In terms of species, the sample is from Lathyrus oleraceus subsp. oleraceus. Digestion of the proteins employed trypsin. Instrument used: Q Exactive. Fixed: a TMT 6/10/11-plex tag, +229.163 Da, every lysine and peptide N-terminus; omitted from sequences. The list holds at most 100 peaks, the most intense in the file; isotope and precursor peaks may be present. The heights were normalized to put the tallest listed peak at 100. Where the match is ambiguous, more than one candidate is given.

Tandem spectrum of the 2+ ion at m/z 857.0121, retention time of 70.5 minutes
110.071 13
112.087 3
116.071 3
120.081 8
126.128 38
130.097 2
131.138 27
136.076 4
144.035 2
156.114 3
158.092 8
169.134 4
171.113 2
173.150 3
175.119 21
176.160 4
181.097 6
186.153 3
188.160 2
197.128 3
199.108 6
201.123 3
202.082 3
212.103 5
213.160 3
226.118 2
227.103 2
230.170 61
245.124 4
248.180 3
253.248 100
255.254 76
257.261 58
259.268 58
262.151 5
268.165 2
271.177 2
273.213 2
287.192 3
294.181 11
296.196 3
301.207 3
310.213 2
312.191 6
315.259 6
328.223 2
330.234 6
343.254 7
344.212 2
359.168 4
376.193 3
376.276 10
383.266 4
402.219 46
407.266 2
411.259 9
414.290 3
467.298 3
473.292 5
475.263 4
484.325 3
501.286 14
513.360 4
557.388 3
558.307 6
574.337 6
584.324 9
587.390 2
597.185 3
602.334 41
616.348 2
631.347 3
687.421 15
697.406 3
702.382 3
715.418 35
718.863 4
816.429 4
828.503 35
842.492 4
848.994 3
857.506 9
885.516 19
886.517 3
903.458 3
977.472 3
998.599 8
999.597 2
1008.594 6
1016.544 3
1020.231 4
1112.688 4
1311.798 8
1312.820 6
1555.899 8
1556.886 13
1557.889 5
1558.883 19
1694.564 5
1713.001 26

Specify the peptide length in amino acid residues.
14 residues in total.

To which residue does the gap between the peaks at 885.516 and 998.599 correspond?
With a residue mass of 113.084, leucine or isoleucine (L/I) matches the gap of 113.083.

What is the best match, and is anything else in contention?
GDVTILPTLVVNSR
Probability: 99%
Alternative assignments: -

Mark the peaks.
112.087 → R-NH3 immonium
126.128 → reporter ion
131.138 → reporter ion
158.092 → y1-NH3
175.119 → y1
230.170 → whole tag
245.124 → y2-NH3
262.151 → y2
287.192 → b1
294.181 → internal LPT-H2O
310.213 → internal TIL-H2O
312.191 → internal LPT
328.223 → internal TIL
359.168 → y3-NH3
376.193 → y3
402.219 → b2
411.259 → internal PTLV
473.292 → a3
475.263 → y4
501.286 → b3
574.337 → a4
584.324 → b4-H2O
602.334 → b4
687.421 → y6
697.406 → b5-H2O
715.418 → b5
828.503 → b6
885.516 → y8
886.517 → y8 13C
998.599 → y9
999.597 → y9 13C
1008.594 → b8-H2O
1311.798 → y12
1713.001 → precursor

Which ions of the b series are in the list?
b1, b2, b3, b4, b5 and b6.

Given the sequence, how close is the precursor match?
+3.6 ppm, based on a calculated m/z of 857.0090.

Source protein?
Vacuolar-sorting receptor 1 (KIW84_065788, A0A9D4WDZ6, Pisum sativum), residues 370 to 383.

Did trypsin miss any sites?
No site was missed.